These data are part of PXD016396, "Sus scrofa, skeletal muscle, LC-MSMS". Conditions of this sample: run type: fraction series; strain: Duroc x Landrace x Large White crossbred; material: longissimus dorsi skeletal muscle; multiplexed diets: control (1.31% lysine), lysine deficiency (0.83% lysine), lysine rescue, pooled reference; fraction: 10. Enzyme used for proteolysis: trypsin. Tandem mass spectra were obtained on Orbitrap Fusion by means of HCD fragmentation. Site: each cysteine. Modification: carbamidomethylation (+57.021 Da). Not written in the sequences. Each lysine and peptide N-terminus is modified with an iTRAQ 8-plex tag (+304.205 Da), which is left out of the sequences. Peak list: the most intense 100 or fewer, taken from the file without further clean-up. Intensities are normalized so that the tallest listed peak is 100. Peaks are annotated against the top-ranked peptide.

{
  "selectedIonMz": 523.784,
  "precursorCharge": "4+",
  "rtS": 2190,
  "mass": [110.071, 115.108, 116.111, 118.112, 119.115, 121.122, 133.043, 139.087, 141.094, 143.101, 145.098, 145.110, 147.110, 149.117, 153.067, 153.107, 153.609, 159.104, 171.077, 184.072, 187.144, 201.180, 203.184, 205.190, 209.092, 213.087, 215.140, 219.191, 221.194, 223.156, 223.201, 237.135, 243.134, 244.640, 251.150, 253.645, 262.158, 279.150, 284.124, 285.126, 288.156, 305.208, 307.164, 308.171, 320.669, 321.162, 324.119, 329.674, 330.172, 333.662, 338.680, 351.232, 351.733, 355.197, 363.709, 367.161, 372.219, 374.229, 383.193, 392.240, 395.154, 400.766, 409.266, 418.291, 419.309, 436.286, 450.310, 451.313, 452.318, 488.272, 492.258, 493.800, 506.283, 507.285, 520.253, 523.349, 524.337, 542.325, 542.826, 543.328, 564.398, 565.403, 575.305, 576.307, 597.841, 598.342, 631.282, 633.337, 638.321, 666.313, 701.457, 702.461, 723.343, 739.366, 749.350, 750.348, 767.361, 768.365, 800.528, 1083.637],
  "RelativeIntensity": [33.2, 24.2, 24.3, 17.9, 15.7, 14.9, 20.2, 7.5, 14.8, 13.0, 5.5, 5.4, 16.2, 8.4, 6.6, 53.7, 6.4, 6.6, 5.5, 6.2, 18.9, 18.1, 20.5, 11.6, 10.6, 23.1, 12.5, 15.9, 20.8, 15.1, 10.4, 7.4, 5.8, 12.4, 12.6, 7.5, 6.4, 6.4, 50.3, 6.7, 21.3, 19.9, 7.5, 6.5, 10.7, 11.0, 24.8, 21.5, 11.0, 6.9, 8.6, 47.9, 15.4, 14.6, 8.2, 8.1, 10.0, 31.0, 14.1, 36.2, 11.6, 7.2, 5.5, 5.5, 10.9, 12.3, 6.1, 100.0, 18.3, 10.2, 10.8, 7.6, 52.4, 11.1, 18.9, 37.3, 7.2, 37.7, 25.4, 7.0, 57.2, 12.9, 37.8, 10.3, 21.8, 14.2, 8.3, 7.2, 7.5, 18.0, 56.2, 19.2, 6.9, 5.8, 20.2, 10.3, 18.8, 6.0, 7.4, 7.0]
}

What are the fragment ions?
451.313 → y1
564.398 → y2
701.457 → y3
351.232 → y3++
800.528 → y4
400.766 → y4++
436.286 → y5++
493.800 → y6++
1083.637 → y7
542.325 → y7++
392.240 → b1
506.283 → b2
666.313 → b3
767.361 → b4
597.841 → y8-H2O++
488.272 → b2-H2O
749.350 → b4-H2O
638.321 → a3
739.366 → a4
284.124 → internal PDA
308.171 → internal AVH
383.193 → internal PDAV
110.071 → imm. H
133.043 → imm. C(cam)
115.108 → tag reporter
116.111 → tag reporter
118.112 → tag reporter
119.115 → tag reporter
121.122 → tag reporter
285.126 → internal PDA isotope
351.733 → y3++ isotope
452.318 → y1 isotope
507.285 → b2 isotope
542.826 → y7++ isotope
543.328 → y7++ 2nd isotope
565.403 → y2 isotope
598.342 → y8-H2O++ isotope
702.461 → y3 isotope
750.348 → b4-H2O isotope
768.365 → b4 isotope

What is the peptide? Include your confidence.
SNCTIEPDAVHIK [very strong]

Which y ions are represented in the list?
y1, y2, y3, y4, y5, y6 and y7.